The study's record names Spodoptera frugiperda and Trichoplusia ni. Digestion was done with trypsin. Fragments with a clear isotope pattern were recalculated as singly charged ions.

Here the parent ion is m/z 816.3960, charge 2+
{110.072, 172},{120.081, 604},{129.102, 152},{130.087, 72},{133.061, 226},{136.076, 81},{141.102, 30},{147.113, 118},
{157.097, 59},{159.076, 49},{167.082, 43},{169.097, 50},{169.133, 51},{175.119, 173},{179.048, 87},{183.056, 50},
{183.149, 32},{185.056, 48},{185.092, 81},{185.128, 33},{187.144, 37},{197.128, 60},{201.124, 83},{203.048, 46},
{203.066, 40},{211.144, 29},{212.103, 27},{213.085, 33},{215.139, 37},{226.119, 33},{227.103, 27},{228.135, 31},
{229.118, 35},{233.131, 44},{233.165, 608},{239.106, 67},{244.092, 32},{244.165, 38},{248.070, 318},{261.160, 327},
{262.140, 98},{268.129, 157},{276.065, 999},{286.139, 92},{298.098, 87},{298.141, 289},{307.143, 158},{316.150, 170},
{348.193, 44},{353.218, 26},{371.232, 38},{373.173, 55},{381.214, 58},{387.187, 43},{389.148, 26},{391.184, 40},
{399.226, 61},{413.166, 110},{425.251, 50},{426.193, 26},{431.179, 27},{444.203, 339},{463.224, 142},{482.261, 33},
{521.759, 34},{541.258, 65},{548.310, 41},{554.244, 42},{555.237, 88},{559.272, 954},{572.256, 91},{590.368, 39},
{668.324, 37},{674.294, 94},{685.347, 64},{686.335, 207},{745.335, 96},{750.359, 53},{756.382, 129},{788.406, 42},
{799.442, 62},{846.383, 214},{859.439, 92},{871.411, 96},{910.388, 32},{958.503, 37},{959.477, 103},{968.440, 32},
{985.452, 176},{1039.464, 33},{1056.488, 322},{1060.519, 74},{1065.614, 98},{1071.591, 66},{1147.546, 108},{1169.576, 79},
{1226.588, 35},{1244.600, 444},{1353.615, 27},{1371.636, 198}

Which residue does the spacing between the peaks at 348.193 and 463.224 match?
Spacing 115.031 -> aspartate (D), residue mass 115.027.

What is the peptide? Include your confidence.
FLSDIANDALQHC(+57.02)K
How sure: 99%

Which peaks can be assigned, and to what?
147.11: y1
307.14: y2
444.20: y3
572.26: y4
685.35: y5
756.38: y6
871.41: y7
985.45: y8
1056.49: y9
1169.58: y10
1371.64: y12
261.16: b2
348.19: b3
463.22: b4
1060.52: b10
129.10: y1-H2O
130.09: y1-NH3
426.19: y3-H2O
555.24: y4-NH3
668.32: y5-NH3
968.44: y8-NH3
1039.46: y9-NH3
1353.62: y12-H2O
233.17: a2
298.14: int LSD-H2O
316.15: int LSD
387.19: int SDIA
110.07: immonium H
120.08: immonium F